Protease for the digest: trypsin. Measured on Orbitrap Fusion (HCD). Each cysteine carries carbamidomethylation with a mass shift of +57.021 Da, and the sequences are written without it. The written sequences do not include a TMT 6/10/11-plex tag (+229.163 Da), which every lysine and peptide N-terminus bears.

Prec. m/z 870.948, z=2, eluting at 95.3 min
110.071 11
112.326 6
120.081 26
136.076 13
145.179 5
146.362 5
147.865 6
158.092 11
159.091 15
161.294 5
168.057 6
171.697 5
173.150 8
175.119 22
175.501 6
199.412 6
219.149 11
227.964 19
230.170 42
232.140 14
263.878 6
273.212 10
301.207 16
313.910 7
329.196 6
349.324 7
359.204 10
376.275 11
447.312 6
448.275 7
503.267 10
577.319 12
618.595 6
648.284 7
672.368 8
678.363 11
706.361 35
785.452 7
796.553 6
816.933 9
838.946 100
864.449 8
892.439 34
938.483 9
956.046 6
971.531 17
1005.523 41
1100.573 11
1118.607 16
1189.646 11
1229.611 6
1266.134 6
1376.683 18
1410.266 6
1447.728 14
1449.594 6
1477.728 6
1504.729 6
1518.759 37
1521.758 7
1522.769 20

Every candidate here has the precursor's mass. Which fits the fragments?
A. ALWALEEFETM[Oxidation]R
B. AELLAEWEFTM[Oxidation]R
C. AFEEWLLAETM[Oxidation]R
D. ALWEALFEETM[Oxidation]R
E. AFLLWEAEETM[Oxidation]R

The answer is C.

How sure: 99%
Labelled peaks: 120.081 = imm. F | 158.092 = y1-NH3 | 159.091 = imm. W | 175.119 = y1 | 230.170 = tag ion | 273.212 = a1 | 301.207 = b1 | 359.204 = y3-CH4SO | 448.275 = b2 | 577.319 = b3 | 672.368 = y6-CH4SO | 678.363 = a4 | 706.361 = b4 | 785.452 = y7-CH4SO | 838.946 = prec-CH4SO++ | 864.449 = a5 | 892.439 = b5 | 971.531 = y8-CH4SO | 1005.523 = b6 | 1100.573 = y9-CH4SO | 1118.607 = b7 | 1189.646 = b8 | 1229.611 = y10-CH4SO | 1376.683 = y11-CH4SO